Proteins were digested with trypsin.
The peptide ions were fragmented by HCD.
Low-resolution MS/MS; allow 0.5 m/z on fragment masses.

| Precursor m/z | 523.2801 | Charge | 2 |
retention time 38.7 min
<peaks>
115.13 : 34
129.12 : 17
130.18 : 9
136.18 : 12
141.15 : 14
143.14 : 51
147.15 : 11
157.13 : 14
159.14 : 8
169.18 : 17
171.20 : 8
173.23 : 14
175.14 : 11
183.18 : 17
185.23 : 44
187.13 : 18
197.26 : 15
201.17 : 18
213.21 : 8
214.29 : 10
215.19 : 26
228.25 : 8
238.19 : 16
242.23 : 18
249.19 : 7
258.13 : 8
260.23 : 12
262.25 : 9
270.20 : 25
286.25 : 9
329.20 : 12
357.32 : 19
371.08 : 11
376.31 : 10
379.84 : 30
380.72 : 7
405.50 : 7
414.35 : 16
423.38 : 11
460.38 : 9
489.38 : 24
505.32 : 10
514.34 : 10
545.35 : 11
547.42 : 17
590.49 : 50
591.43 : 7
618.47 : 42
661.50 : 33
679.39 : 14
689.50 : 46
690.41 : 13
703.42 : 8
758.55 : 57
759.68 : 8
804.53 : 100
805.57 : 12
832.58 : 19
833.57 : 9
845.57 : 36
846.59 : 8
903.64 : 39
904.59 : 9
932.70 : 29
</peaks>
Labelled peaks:
| m/z | ion |
|---|---|
| 147.15 | y1 |
| 260.23 | y2 |
| 460.38 | y4 |
| 547.42 | y5 |
| 618.47 | y6 |
| 689.50 | y7 |
| 804.53 | y8 |
| 903.64 | y9 |
| 143.14 | b2 |
| 242.23 | b3 |
| 357.32 | b4 |
| 129.12 | y1-H2O |
| 115.13 | a2 |
| 214.29 | a3 |
| 329.20 | a4 |
| 514.34 | precursor-H2O++ |
| 690.41 | y7 M+1 |
| 805.57 | y8 M+1 |
| 904.59 | y9 M+1 |
Best match: AAVDAASAELK, 99%
Modifications: none
Molecular formula: C44H76N12O17
Explained intensity: 39%
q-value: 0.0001
Source protein: Malonyl CoA-acyl carrier protein transacylase (DR_1945, Q9RT24)
Protein positions: 172-182
Protein's organism: Deinococcus radiodurans
Observed mass: 1044.546 Da
Order not fixed by the main ion series: A8-E9